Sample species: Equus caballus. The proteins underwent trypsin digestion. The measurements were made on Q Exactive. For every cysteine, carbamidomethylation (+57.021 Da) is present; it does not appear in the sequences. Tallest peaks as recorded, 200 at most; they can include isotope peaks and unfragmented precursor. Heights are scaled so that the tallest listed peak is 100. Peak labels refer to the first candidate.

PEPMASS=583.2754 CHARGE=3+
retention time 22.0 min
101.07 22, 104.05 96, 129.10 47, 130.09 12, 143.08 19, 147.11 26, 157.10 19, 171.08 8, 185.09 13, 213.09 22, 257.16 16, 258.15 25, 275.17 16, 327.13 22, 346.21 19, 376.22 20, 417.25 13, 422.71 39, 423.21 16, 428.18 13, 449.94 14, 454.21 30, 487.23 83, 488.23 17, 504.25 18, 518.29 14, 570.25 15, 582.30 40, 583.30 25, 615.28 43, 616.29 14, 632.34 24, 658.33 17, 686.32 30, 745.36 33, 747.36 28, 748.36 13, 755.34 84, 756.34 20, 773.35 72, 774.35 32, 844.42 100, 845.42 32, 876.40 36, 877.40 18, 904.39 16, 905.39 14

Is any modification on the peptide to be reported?
None.

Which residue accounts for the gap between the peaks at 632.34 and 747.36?
The gap amounts to 115.02; the matching residue is aspartate (D) at residue mass 115.03.

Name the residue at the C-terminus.
Residue: lysine (K).

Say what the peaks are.
147.11 y1 +K; 275.17 y2 +Q; 346.21 y3 +A; 417.25 y4 +A; 518.29 y5 +T; 632.34 y6 +N; 747.36 y7 +D; 844.42 y8 +P; 422.71 y8++; 487.23 b4; 615.28 b5 +Q; 686.32 b6 +A; 773.35 b7 +S; 904.39 b8 +M; 129.10 y1-H2O; 130.09 y1-NH3; 257.16 y2-H2O; 258.15 y2-NH3; 755.34 b7-H2O; 658.33 a6; 745.36 a7; 876.40 a8; 143.08 internal-AA; 185.09 internal-PD-CO; 213.09 internal-PD; 327.13 internal-PDN; 428.18 internal-PDNT; 570.25 internal-PDNTAA; 101.07 imm(Q); 104.05 imm(M); 423.21 y8++ isotope; 488.23 b4 isotope; 616.29 b5 isotope; 748.36 y7 isotope; 756.34 b7-H2O isotope; 774.35 b7 isotope; 845.42 y8 isotope; 877.40 a8 isotope; 905.39 b8 isotope

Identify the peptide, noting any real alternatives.
RNTDQASMPDNTAAQK (99%)

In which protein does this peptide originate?
Myosin-9 (MYH9, F6X485), residues 358 to 373; the same sequence is also encoded elsewhere (other genes: 1).